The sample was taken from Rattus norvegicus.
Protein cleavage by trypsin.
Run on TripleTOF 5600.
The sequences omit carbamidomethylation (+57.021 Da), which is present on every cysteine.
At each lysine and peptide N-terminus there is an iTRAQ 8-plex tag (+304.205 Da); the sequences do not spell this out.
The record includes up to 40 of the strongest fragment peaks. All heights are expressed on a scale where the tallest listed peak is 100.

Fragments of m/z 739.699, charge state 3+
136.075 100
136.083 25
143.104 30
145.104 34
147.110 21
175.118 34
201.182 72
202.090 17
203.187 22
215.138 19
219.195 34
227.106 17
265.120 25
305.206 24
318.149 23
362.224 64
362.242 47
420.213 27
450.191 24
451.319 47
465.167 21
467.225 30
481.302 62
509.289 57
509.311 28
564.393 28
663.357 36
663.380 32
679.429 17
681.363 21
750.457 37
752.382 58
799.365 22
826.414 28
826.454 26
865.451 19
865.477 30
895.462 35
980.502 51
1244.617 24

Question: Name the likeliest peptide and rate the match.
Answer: {"GFPGYM[Oxidation]YTDLATIYER": "firm, 99%"}

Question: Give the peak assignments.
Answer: Y immonium 136.075; y1 175.118; int. TI 215.138; int. YT 265.120; y3-NH3 450.191; y3 467.225; a2 481.302; b2 509.311; y5-H2O 663.357; b4 663.380; y5 681.363; y6 752.382; b5 826.454; y7 865.477; y8 980.502; y10 1244.617

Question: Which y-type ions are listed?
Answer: y1, y3, y5, y6, y7, y8 and y10.

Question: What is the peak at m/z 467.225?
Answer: The signal at m/z 467.225 is annotated y3: the last 3 residues (YER), charge 1+.

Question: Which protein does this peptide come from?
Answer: V-type proton ATPase subunit B, brain isoform (Atp6v1b2, P62815), residues 322 to 337; it is shared, with other genes numbering 1.